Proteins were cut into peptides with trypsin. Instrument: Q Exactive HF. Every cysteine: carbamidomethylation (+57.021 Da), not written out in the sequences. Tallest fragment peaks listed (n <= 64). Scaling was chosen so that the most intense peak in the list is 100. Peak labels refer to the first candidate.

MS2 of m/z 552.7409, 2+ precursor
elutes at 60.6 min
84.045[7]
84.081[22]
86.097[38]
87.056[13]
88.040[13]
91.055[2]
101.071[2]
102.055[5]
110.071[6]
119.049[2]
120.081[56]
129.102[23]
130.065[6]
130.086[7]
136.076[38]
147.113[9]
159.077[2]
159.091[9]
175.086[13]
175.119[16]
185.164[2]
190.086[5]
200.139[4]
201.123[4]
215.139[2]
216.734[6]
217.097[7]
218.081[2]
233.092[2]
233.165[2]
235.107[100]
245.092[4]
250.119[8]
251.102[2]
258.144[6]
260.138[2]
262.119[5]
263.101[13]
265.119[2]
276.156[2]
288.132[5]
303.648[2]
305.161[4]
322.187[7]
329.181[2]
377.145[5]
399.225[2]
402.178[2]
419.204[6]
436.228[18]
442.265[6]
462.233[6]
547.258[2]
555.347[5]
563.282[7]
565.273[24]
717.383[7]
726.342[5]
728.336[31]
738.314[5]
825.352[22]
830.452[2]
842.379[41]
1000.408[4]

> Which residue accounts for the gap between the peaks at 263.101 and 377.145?
Delta = 114.044; match: asparagine (N) (residue mass 114.043).

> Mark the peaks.
175.12 y1 +R | 322.19 y2 +F | 436.23 y3 +N | 565.27 y4 +E | 728.34 y5 +Y | 842.38 y6 +N | 263.10 b2 +DF | 377.15 b3 +N | 305.16 y2-NH3 | 419.20 y3-NH3 | 547.26 y4-H2O | 825.35 y6-NH3 | 245.09 b2-H2O | 88.04 a1 | 235.11 a2 | 262.12 internal FN | 84.05 immonium E-H2O | 87.06 immonium N | 102.06 immonium E | 120.08 immonium F | 136.08 immonium Y

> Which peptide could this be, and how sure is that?
  DFNYENFR (prob. 99%)

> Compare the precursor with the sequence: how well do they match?
Taking 552.7409 as the calculated m/z, the error equals 0.0 ppm.